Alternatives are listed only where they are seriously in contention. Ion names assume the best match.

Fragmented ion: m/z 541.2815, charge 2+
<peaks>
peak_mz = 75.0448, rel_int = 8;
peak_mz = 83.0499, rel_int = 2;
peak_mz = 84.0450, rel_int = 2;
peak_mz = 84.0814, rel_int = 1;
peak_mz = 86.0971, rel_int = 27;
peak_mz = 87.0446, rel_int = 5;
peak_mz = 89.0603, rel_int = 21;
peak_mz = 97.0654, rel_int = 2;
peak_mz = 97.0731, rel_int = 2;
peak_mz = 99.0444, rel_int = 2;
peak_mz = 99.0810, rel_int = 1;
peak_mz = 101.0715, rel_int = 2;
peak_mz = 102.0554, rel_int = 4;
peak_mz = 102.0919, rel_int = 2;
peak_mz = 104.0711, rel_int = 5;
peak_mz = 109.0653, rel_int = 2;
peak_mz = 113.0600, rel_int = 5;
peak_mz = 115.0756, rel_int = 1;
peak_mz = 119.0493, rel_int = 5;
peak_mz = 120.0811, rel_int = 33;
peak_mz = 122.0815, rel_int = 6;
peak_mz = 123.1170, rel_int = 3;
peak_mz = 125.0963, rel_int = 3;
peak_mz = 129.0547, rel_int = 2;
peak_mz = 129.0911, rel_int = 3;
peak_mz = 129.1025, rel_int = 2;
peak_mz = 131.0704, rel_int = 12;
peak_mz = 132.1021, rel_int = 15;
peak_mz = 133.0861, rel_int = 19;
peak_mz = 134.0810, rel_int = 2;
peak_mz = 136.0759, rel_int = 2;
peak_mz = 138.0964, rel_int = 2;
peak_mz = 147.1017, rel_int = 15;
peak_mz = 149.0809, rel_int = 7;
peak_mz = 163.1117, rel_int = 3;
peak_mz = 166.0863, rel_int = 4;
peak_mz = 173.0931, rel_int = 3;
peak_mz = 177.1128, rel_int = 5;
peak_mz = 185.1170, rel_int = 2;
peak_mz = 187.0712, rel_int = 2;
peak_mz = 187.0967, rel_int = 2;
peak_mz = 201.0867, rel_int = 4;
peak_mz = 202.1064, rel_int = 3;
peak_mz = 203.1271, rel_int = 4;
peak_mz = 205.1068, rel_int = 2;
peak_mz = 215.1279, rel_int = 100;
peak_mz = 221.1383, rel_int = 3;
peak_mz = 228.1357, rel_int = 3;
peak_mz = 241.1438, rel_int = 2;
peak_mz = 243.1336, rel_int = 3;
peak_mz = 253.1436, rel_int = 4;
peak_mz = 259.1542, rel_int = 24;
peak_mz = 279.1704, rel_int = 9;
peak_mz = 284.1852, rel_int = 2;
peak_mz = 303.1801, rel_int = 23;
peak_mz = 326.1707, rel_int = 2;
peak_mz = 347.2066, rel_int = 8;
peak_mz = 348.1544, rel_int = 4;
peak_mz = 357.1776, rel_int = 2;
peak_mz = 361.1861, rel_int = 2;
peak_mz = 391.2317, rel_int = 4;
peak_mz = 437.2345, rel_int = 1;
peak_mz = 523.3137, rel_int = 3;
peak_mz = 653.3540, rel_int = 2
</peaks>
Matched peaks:
132.10 → y1+ +L
279.17 → y2+ +F
201.09 → b2+ +AE
348.15 → b3+ +F
173.09 → a2+
357.18 → internal NLE
361.19 → internal FVN
84.05 → imm E-H2O
86.10 → imm L/I
102.06 → imm E
120.08 → imm F
Peptide: AEFVNLEFL
P(correct): 80%

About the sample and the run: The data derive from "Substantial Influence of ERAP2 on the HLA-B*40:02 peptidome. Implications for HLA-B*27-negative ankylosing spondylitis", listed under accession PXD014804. The sample is from Homo sapiens. Recorded for this sample: strain: HMy2.C1R transfected with HLA-B*40:02; material: B lymphoblastoid cells; extract: HLA class I-bound peptides (W6/32 immunoaffinity, acid elution). Note that the peptides were measured with no protease digestion. Precursors were fragmented using HCD; instrument: Q Exactive.